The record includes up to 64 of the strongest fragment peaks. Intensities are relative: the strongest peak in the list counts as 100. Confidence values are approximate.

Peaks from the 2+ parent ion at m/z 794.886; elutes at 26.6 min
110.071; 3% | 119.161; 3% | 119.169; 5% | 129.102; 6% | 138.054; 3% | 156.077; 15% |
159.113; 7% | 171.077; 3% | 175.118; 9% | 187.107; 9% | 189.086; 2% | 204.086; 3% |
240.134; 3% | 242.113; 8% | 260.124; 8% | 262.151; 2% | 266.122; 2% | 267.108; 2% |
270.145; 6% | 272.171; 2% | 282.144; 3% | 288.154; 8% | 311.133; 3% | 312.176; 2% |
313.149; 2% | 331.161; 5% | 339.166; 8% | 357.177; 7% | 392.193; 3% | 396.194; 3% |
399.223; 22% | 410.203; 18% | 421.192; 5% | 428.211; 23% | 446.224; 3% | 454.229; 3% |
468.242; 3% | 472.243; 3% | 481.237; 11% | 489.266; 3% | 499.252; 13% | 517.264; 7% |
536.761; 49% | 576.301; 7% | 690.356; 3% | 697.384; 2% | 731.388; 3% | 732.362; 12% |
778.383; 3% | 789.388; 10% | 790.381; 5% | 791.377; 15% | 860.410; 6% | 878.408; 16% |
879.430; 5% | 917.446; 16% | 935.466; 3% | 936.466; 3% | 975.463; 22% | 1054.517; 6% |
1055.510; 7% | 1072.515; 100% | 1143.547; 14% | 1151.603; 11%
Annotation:
ion	m/z
imm(H)	110.071
y1+	156.077
a2+	159.113
int(TS-H2O)	171.077
b2+	187.107
int(TS)	189.086
int(AAP)	240.134
int(TSA-H2O)	242.113
int(TSA)	260.124
y2-H2O+	266.122
y2-NH3+	267.108
b3-H2O+	270.145
int(PPS)	282.144
b3+	288.154
int(TSAA)	331.161
b4-H2O+	357.177
y3+	421.192
b5-H2O+	428.211
b5+	446.224
int(PSPAT)	454.229
a6+	489.266
b6-H2O+	499.252
b6+	517.264
y10++	536.761
y7+	791.377
y8+	878.408
y9+	975.463
y10+	1072.515
y11+	1143.547
Possible identities:
- SVTSAAPPSPATTHQH	99%
Modified residues: none | Formula: C67H105N21O24 | Monoisotopic mass: 1587.7641 Da | Explained intensity: 63% | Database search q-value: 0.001 | Protein: A-kinase anchor protein 5 (Akap5, D3YVF0) | Location: 254-269

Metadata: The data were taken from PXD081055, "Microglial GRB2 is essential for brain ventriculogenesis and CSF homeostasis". Organism: Mus musculus. Sample conditions: material: whole brain; genotype: wild type (Grb2 fl/fl control). Protease used: trypsin. The instrument was Q Exactive Plus, and the fragmentation method was HCD.